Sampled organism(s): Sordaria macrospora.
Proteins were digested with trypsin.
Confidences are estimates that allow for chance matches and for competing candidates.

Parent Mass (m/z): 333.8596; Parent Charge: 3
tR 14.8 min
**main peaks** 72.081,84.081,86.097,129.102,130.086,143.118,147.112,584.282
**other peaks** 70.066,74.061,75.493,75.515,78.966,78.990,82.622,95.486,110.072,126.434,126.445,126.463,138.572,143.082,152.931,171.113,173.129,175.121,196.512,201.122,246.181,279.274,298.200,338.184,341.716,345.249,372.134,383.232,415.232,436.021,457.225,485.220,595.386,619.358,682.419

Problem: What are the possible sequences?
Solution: GLM[Oxidation]SHLVVK - 99%

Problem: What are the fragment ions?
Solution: 147.11 is y1 | 74.06 is y1^2+ | 246.18 is y2 | 345.25 is y3 | 173.13 is y3^2+ | 595.39 is y5 | 298.20 is y5^2+ | 682.42 is y6 | 341.72 is y6^2+ | 415.23 is y7^2+ | 171.11 is b2 | 129.10 is y1-H2O | 130.09 is y1-NH3 | 383.23 is y7-CH4SO^2+ | 143.12 is a2 | 338.18 is internal SHL | 372.13 is internal M[Oxidation]SH | 485.22 is internal LM[Oxidation]SH | 72.08 is imm(V) | 84.08 is imm(K-NH3) | 86.10 is imm(L/I) | 110.07 is imm(H)

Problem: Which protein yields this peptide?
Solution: Thioredoxin reductase (SMACR_01623, A0A8S9A557), residues 220 to 228.

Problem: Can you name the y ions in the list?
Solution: y1, y2, y3, y5, y6 and y7.

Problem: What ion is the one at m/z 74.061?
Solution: m/z 74.061 is y1^2+: the last residue (K), charge 2+.

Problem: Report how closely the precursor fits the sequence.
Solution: With a calculated m/z of 333.8600, the error comes to -1.3 ppm.